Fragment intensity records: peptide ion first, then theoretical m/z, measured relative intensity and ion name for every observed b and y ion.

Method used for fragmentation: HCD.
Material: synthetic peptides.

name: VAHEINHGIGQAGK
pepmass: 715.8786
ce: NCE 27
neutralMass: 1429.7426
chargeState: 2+
mass_to_charge: [204.134, 275.171, 308.172, 403.230, 429.714, 437.214, 460.251, 550.298, 562.296, 573.336, 578.797, 614.315, 630.357, 630.826, 642.826, 664.341, 666.344, 767.416, 801.400, 858.422, 881.459, 971.506, 994.543, 1028.527, 1123.585, 1156.586, 1227.623, 1284.644]
rel_int: [110, 140, 220, 30, 20, 260, 210, 150, 30, 40, 130, 160, 210, 1000, 140, 110, 260, 130, 110, 30, 220, 190, 210, 30, 230, 100, 80, 20]
label: ["y2", "y3", "b3", "y4", "b8++", "b4", "y5", "b5", "y11++", "y6", "b11++", "b12++", "y7", "y12++", "b13++", "b6", "y13++", "y8", "b7", "b8", "y9", "b9", "y10", "b10", "y11", "b11", "b12", "b13"]

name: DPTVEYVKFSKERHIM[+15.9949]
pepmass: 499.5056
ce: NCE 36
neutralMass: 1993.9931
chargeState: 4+
mass_to_charge: [166.053, 213.087, 279.137, 286.652, 314.135, 351.174, 397.882, 413.203, 415.221, 416.196, 430.904, 458.737, 466.740, 485.259, 528.273, 532.271, 561.296, 572.297, 594.978, 596.319, 627.329, 645.853, 701.340, 705.309, 727.385, 791.906, 829.435, 841.440, 916.467, 1063.535, 1191.630]
rel_int: [1000, 515, 303, 61, 151, 61, 76, 45, 76, 121, 91, 182, 76, 424, 364, 636, 348, 182, 273, 788, 151, 424, 136, 45, 561, 939, 61, 136, 121, 151, 30]
label: ["y1", "b2", "y2", "y4++", "b3", "y5++", "y9+++", "b4", "y6++", "y3", "y10+++", "y7++", "b8++", "y11+++", "y12+++", "y8++", "y13+++", "y4", "y14+++", "y9++", "y15+++", "y10++", "y5", "b6", "y11++", "y12++", "y6", "y13++", "y7", "y8", "y9"]

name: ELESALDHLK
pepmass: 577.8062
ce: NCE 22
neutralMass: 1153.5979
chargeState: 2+
mass_to_charge: [147.113, 243.134, 260.197, 372.177, 392.222, 397.256, 456.743, 513.285, 530.246, 625.367, 696.404, 783.436, 895.416, 912.479, 1008.500]
rel_int: [222, 722, 167, 278, 167, 167, 500, 333, 111, 611, 389, 1000, 111, 1000, 111]
label: ["y1", "b2", "y2", "b3", "y7++", "y3", "y8++", "y9++", "b5", "y5", "y6", "y7", "b8", "y8", "b9"]

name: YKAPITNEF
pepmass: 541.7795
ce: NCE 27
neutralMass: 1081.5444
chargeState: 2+
mass_to_charge: [166.086, 292.166, 295.129, 337.697, 363.203, 394.719, 409.172, 459.240, 460.255, 510.219, 573.340, 623.304, 674.387, 720.356, 788.430, 791.393, 917.473, 919.488]
rel_int: [1000, 700, 180, 20, 350, 90, 90, 220, 30, 180, 400, 40, 280, 240, 380, 510, 700, 150]
label: ["y1", "b2", "y2", "b6++", "b3", "b7++", "y3", "b8++", "b4", "y4", "b5", "y5", "b6", "y6", "b7", "y7", "b8", "y8"]

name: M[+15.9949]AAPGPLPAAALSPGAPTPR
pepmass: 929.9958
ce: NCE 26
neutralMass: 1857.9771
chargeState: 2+
mass_to_charge: [219.080, 290.117, 444.191, 470.272, 603.336, 654.328, 695.383, 708.404, 782.416, 785.441, 820.960, 895.500, 966.537, 1037.574, 1077.576, 1108.611, 1164.608, 1205.664, 1415.801, 1472.822, 1569.875]
rel_int: [130, 120, 20, 30, 30, 60, 70, 20, 60, 1000, 140, 30, 40, 40, 10, 10, 20, 270, 50, 20, 240]
label: ["b2", "b3", "b5", "y4", "y13++", "b7", "y7", "y15++", "y8", "y17++", "y18++", "y9", "y10", "y11", "b12", "y12", "b13", "y13", "y15", "y16", "y17"]

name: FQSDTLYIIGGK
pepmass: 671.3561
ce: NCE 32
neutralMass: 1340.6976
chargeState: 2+
mass_to_charge: [147.113, 204.134, 261.156, 276.134, 363.166, 374.240, 487.324, 650.387, 692.325, 763.471, 855.388, 864.519, 979.546, 1066.578, 1194.636, 1195.599]
rel_int: [150, 110, 570, 640, 80, 610, 300, 340, 20, 150, 30, 150, 180, 1000, 40, 30]
label: ["y1", "y2", "y3", "b2", "b3", "y4", "y5", "y6", "b6", "y7", "b7", "y8", "y9", "y10", "y11", "b11"]

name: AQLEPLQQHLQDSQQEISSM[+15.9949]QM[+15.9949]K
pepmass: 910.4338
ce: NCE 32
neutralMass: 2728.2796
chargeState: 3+
mass_to_charge: [147.113, 200.103, 294.148, 313.187, 422.207, 442.230, 569.242, 656.274, 743.306, 856.390, 911.409, 975.438, 985.433, 1039.468, 1081.030, 1096.010, 1144.536, 1209.057, 1265.599, 1328.582, 1443.609, 1571.668, 1684.752]
rel_int: [10, 1000, 60, 310, 20, 100, 40, 70, 200, 90, 50, 20, 60, 10, 90, 10, 170, 20, 60, 30, 20, 10, 10]
label: ["y1", "b2", "y2", "b3", "y3", "b4", "y4", "y5", "y6", "y7", "y15++", "y16++", "y8", "y17++", "b19++", "y18++", "y19++", "y20++", "y21++", "y11", "y12", "y13", "y14"]

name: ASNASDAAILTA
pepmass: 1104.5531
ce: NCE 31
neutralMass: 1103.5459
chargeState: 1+
mass_to_charge: [273.119, 344.156, 431.188, 546.215, 617.253, 688.290, 801.374]
rel_int: [270, 350, 140, 260, 620, 1000, 400]
label: ["b3", "b4", "b5", "b6", "b7", "b8", "b9"]

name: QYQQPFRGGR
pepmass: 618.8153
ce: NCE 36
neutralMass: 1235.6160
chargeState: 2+
mass_to_charge: [175.119, 289.162, 292.129, 345.196, 420.188, 473.254, 554.786, 689.384, 1062.512]
rel_int: [1000, 543, 686, 114, 628, 171, 371, 657, 114]
label: ["y1", "y3", "b2", "y6++", "b3", "y8++", "y9++", "y6", "b9"]

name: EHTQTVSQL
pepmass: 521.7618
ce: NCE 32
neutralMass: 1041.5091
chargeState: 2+
mass_to_charge: [132.102, 260.160, 267.109, 299.135, 347.193, 348.669, 368.156, 392.185, 496.215, 597.263, 696.331, 783.363, 911.422]
rel_int: [533, 174, 457, 130, 174, 65, 250, 109, 326, 1000, 489, 239, 141]
label: ["y1", "y2", "b2", "b5++", "y3", "b6++", "b3", "b7++", "b4", "b5", "b6", "b7", "b8"]

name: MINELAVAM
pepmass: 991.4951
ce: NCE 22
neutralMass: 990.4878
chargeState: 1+
mass_to_charge: [359.175, 488.217, 504.285, 601.301, 633.328, 672.339, 747.371, 771.407, 842.444]
rel_int: [30, 210, 30, 280, 20, 850, 30, 1000, 620]
label: ["b3", "b4", "y5", "b5", "y6", "b6", "y7", "b7", "b8"]